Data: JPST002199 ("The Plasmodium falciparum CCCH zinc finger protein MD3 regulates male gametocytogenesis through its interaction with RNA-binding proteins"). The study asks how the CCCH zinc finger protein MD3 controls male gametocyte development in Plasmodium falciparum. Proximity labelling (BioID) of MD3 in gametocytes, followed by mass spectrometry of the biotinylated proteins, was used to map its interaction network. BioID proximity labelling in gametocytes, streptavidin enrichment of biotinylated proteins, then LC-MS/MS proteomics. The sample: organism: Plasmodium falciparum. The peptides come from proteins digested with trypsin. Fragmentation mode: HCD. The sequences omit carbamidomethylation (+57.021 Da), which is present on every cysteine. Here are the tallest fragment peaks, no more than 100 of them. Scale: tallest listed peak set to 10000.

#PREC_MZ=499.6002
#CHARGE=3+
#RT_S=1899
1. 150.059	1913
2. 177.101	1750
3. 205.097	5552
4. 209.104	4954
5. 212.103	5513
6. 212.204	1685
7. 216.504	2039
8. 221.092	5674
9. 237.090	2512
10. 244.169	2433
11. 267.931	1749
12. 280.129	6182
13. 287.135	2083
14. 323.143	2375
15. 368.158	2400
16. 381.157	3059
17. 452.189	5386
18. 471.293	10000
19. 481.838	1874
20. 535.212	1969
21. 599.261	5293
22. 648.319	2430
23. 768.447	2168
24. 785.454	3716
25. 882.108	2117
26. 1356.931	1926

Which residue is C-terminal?
Lysine (K).

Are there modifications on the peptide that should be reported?
The answer is no.

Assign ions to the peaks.
- 471.293: y(4)
- 785.454: y(7) +SNL
- 209.104: b(2) +AH
- 323.143: b(3) +N
- 452.189: b(4) +E
- 599.261: b(5) +F

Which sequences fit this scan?
AHNEFISNLPNIK (confidence 0.99)

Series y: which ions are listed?
y4 and y7.

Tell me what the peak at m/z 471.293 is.
The signal at m/z 471.293 corresponds to y(4), namely the last 4 residues (PNIK), charge 1+.

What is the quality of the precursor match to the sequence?
Theoretical m/z 499.6001; mass error +0.3 ppm.

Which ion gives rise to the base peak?
m/z 471.293 represents y(4), namely the last 4 residues (PNIK), charge 1+.